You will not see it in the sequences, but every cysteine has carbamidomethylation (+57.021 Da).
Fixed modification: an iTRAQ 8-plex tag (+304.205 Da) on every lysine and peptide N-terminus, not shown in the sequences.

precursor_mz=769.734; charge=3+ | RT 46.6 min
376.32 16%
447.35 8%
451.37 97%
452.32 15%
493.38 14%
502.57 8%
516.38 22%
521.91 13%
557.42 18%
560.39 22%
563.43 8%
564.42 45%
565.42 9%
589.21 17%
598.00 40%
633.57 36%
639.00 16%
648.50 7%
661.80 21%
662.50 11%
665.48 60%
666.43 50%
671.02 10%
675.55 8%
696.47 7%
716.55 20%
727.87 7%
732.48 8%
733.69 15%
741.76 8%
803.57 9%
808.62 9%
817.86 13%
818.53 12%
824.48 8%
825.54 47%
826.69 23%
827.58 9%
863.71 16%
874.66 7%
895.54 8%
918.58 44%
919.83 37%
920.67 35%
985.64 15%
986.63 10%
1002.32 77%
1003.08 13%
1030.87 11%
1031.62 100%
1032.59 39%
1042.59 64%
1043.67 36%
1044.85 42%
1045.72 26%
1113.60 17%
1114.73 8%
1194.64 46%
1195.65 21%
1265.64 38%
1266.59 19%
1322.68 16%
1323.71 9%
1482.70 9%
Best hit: AALN(deam)GADIYAGCCTLK - fairly high
Elemental formula: C85[13C]14H163N25[15N]2O31S2; Theoretical neutral mass: 2306.1860 Da; Share of listed intensity explained: 69%; Backbone bonds with an ion: 15 of 15
Labelled peaks:
451.37 y1
564.42 y2
665.48 y3
825.54 y4
985.64 y5
493.38 y5²⁺
1042.59 y6
521.91 y6²⁺
1113.60 y7
557.42 y7²⁺
639.00 y8²⁺
874.66 y13²⁺
376.32 b1
447.35 b2
560.39 b3
675.55 b4
732.48 b5
803.57 b6
918.58 b7
1031.62 b8
516.38 b8²⁺
1194.64 b9
598.00 b9²⁺
1265.64 b10
633.57 b10²⁺
1322.68 b11
661.80 b11²⁺
1482.70 b12
741.76 b12²⁺
648.50 y3-NH3
452.32 y1 13C
565.42 y2 13C
826.69 y4 13C
986.63 y5 13C
1032.59 b8 13C
1043.67 y6 13C
1114.73 y7 13C
1195.65 b9 13C
1266.59 b10 13C
1323.71 b11 13C

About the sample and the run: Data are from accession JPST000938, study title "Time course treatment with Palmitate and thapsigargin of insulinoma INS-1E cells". The sample material stems from Rattus rattus. Sample conditions: material: INS-1E insulinoma cells; strain: INS-1E. Proteolysis: trypsin. For these measurements the instrument was LTQ Orbitrap Velos and fragmentation was done by CID. MS2 resolution: low (0.5 m/z tolerance).